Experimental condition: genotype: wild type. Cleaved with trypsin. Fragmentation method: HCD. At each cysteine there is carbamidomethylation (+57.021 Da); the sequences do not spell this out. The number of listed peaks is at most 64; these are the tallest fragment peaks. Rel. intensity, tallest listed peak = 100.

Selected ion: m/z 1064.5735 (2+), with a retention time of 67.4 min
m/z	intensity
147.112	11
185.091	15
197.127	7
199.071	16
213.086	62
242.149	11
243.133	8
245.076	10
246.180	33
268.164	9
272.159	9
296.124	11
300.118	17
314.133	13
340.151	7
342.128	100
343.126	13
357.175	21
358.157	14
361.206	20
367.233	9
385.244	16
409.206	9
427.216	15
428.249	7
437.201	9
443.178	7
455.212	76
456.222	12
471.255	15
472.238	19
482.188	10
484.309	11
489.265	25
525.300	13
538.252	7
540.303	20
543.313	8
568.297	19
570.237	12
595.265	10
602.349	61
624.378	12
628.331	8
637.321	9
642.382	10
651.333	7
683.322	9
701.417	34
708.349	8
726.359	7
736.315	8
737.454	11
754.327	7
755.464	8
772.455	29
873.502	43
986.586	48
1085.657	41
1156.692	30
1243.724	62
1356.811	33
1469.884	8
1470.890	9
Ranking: {"DTTPDELLSAVLTAVLQDVK": 0.99}
Modified residues: none | Theoretical neutral mass: 2127.1311 Da | Intensity explained: 78% | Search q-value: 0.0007 | Neutral mass: 2127.132 Da | Order not shown by the fragments: D1-E6
Matched peaks:
147.112	11	y_1
185.091	15	int PD-CO
197.127	7	unassigned
199.071	16	b_2-H2O
213.086	62	int PD
242.149	11	int LQ
243.133	8	int EL
245.076	10	int DE
246.180	33	y_2
268.164	9	unassigned
272.159	9	int LSA
296.124	11	int TPD-H2O
300.118	17	b_3-H2O
314.133	13	int TPD
340.151	7	int DEL-H2O
342.128	100	int PDE
343.126	13	unassigned
357.175	21	int LQD
358.157	14	int DEL
361.206	20	y_3
367.233	9	unassigned
385.244	16	int LLSA
409.206	9	unassigned
427.216	15	unassigned
428.249	7	unassigned
437.201	9	unassigned
443.178	7	int TPDE
455.212	76	int PDEL
456.222	12	unassigned
471.255	15	y_4-H2O
472.238	19	y_4-NH3
482.188	10	unassigned
484.309	11	unassigned
489.265	25	y_4
525.300	13	unassigned
538.252	7	unassigned
540.303	20	unassigned
543.313	8	unassigned
568.297	19	int PDELL
570.237	12	unassigned
595.265	10	unassigned
602.349	61	y_5
624.378	12	unassigned
628.331	8	unassigned
637.321	9	unassigned
642.382	10	unassigned
651.333	7	unassigned
683.322	9	unassigned
701.417	34	y_6
708.349	8	unassigned
726.359	7	unassigned
736.315	8	unassigned
737.454	11	unassigned
754.327	7	b_7-H2O
755.464	8	unassigned
772.455	29	y_7
873.502	43	y_8
986.586	48	y_9
1085.657	41	y_10
1156.692	30	y_11
1243.724	62	y_12
1356.811	33	y_13
1469.884	8	y_14
1470.890	9	y_14 iso1